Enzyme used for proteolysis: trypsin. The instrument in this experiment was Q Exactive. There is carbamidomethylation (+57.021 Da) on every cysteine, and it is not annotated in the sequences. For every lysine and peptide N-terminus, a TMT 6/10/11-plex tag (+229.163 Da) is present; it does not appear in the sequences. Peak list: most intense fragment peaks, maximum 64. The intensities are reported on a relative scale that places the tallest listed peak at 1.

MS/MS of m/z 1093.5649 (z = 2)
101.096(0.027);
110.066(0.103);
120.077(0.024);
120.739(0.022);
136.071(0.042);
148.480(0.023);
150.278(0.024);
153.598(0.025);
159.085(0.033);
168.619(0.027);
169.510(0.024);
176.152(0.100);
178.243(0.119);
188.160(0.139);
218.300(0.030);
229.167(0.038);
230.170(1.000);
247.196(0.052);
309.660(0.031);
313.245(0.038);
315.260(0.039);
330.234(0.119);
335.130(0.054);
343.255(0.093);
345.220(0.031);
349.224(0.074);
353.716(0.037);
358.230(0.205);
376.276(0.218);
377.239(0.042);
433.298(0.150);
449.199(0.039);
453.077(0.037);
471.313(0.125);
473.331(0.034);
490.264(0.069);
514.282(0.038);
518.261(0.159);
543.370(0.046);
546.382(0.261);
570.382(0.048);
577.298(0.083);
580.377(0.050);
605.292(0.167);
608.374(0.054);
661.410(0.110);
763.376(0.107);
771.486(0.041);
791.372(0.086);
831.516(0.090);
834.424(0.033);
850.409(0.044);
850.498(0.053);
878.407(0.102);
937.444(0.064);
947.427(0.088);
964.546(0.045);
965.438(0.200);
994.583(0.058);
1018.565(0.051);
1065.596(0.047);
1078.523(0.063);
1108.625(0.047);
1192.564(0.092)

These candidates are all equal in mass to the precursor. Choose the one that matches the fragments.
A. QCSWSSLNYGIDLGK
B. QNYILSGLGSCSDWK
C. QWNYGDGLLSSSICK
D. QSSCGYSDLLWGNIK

Answer: A
Count of matched b and y ions: 15 for A, 2 for B, 2 for C and 2 for D.

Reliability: near certain, 99%
Fragment ions:
* 230.170 = tag ion
* 546.382 = y3
* 376.276 = y1
* 358.230 = b1
* 965.438 = b6
* 605.292 = b3
* 518.261 = b2
* 433.298 = y2
* 330.234 = a1
* 661.410 = y4
* 763.376 = a4
* 878.407 = b5
* 1192.564 = b8
* 831.516 = y6
* 947.427 = b6-H2O
* 791.372 = b4
* 577.298 = a3
* 490.264 = a2
* 937.444 = a6
* 1078.523 = b7
* 994.583 = y7
* 1108.625 = y8
* 850.409 = a5